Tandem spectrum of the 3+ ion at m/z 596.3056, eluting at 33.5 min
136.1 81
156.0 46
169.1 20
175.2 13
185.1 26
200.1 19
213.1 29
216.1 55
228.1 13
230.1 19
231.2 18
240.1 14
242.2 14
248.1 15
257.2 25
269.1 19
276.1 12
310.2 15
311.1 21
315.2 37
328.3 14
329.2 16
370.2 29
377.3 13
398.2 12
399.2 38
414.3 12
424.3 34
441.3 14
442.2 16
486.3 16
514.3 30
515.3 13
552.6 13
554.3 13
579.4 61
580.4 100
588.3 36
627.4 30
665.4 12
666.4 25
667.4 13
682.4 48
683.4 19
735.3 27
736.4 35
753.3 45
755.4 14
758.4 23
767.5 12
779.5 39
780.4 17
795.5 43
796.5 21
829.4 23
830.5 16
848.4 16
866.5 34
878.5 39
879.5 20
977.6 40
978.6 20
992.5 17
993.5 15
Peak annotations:
Y immonium	136.1
y1	175.2
y3++	200.1
b2-NH3	240.1
b2	257.2
b7++	398.2
y3	399.2
b4	486.3
y4	514.3
y5	627.4
b6-NH3	665.4
b6	682.4
b6 13C	683.4
y6	758.4
b7	795.5
b7 13C	796.5
y7	829.4
y7 13C	830.5
y8	992.5
Top candidate: [+43.0058]-GRQTPVLYAMLDHSR, probability 65%
Neutral mass: 1785.895 Da

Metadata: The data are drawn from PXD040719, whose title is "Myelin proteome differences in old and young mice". The material is from Mus musculus. Sample details: strain: C57BL/6J; material: sciatic nerve myelin fraction (pooled nerves); extract: myelin isolated by sucrose gradient ultracentrifugation. Proteins were digested with trypsin. The instrument was Orbitrap Fusion Lumos, and the fragmentation method was HCD. Fragments were measured at unit resolution, so match them within 0.5 m/z.